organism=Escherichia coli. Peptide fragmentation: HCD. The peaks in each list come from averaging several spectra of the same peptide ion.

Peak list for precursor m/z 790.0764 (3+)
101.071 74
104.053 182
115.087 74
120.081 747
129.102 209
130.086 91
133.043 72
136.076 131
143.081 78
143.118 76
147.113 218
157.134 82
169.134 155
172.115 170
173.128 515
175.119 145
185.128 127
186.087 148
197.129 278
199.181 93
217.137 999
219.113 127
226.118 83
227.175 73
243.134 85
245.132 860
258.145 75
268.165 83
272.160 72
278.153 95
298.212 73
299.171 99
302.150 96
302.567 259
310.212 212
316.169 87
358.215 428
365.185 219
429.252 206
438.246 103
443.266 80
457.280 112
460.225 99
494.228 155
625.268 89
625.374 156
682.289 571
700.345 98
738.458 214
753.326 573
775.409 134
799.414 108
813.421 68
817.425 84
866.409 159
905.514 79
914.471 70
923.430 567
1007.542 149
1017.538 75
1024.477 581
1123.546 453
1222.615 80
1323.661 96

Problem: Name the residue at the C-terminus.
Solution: Lysine [K].

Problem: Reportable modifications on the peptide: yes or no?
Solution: Yes, report carbamidomethylation on C9.

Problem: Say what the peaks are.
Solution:
m/z 217.14: a2+
m/z 245.13: b2+
m/z 120.08: F immonium
m/z 1024.48: y10+
m/z 753.33: y7+
m/z 682.29: y6+
m/z 923.43: y9+
m/z 1123.55: y11+
m/z 358.22: b3+
m/z 197.13: internal PV
m/z 365.19: y3+
m/z 147.11: y1+
m/z 738.46: b7+
m/z 310.21: internal PVI
m/z 129.10: y1-H2O+
m/z 429.25: b4+
m/z 104.05: M immonium
m/z 866.41: y8+
m/z 625.37: b6+
m/z 494.23: y4+
m/z 169.13: internal PV-CO
m/z 185.13: internal IA
m/z 457.28: internal PVIF
m/z 299.17: internal GIAG
m/z 460.23: internal C(cam)TVV
m/z 1323.66: y13+
m/z 278.15: y2+
m/z 199.18: internal II-CO
m/z 130.09: y1-NH3+
m/z 625.27: y5+
m/z 268.17: internal APV
m/z 157.13: internal IA-CO
m/z 1222.62: y12+
m/z 258.15: internal VTG
m/z 227.18: internal II
m/z 298.21: internal IIA
m/z 133.04: C(cam) immonium
m/z 272.16: internal TGI

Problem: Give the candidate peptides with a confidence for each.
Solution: MIIAPVIFC(cam)TVVTGIAGMESMK (99%)

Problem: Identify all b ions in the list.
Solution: b2, b3, b4, b6 and b7.

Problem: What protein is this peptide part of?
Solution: Aerobic C4-dicarboxylate transport protein (dctA, P0A830), residues 47 to 68.